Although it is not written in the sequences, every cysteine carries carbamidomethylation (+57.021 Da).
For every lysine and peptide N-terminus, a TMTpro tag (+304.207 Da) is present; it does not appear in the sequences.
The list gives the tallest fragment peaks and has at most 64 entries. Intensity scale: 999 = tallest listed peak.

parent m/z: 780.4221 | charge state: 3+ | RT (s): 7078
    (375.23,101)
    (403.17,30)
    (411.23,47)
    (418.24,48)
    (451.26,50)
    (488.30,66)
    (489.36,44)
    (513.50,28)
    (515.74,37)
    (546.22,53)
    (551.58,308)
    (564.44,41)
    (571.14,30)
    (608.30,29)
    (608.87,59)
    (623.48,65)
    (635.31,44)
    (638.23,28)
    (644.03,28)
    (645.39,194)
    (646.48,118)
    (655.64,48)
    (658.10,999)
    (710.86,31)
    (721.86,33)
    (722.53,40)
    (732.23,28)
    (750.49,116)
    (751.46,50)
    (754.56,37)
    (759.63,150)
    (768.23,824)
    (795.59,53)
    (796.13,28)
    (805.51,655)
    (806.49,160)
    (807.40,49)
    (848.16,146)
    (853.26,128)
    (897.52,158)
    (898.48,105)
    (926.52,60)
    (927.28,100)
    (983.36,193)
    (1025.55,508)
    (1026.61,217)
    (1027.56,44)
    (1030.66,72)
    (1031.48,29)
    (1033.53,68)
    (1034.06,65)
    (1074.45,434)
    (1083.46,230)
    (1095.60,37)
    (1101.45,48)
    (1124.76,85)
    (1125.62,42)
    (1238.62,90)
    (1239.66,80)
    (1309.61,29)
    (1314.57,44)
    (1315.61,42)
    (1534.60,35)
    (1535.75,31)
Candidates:
1) IAGVCPQANVQFDFLTVR 99%
Modified residues: only the fixed ones
Molecular formula: C99[13C]7H168N26[15N]2O29S
Theoretical neutral mass: 2338.2428 Da
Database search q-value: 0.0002
Species: Mus musculus
Residues the ladder does not order: A2-V4, P6-Q7
Assigned peaks: 375.23 (y3); 418.24 (b1); 488.30 (y4); 513.50 (y8++); 551.58 (b8++); 608.30 (b9++); 635.31 (y5); 645.39 (b4); 658.10 (b10++); 721.86 (b11++); 750.49 (y6); 751.46 (y6 isotope); 768.23 (y13++); 795.59 (b12++); 805.51 (b5); 806.49 (b5 isotope); 848.16 (y14++); 853.26 (b13++); 897.52 (y7); 898.48 (y7 isotope); 983.36 (b15++); 1025.55 (y8); 1026.61 (y8 isotope); 1030.66 (b7); 1031.48 (b7 isotope); 1033.53 (b16++); 1074.45 (b17-H2O++); 1083.46 (b17++); 1124.76 (y9); 1125.62 (y9 isotope); 1238.62 (y10); 1239.66 (y10 isotope); 1309.61 (y11)

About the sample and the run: The sample comes from Mus musculus. Recorded for this sample: material: retina; mixed conditions: nine mouse strains at 4, 12 and 18 months, both sexes, plus pooled carrier channel. Enzyme: trypsin. The peptide ions were fragmented by CID; the mass spectrometer was Orbitrap Eclipse. Expect fragment mass errors of up to 0.5 m/z.